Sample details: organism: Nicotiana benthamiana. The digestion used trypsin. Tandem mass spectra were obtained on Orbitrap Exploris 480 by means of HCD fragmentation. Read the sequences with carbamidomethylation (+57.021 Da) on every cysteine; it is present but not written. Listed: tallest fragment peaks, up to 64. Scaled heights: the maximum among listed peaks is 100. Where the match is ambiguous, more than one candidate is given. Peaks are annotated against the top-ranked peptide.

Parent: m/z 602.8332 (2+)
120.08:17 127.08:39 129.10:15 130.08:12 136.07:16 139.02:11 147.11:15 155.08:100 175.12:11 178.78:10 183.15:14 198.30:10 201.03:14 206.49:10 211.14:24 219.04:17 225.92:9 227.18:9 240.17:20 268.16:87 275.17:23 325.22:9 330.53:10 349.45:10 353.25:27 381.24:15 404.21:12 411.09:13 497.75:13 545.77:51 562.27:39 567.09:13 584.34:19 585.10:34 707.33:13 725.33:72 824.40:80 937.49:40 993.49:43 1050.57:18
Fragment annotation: 147.11 = y1; 275.17 = y3; 404.21 = y4; 562.27 = y6; 725.33 = y7; 824.40 = y8; 937.49 = y9; 1050.57 = y10; 155.08 = b2; 268.16 = b3; 381.24 = b4; 129.10 = y1-H2O; 130.08 = y1-NH3; 707.33 = y7-H2O; 127.08 = a2; 240.17 = a3; 353.25 = a4; 183.15 = int(PL-CO); 211.14 = int(PL); 136.07 = imm(Y)
Putative peptide: GPLIVYGTEGAK (prob. 99%)
Monoisotopic mass: 1203.6499 Da; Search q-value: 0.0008; Order not shown by the fragments: G1-P2, G7-T8, G10-A11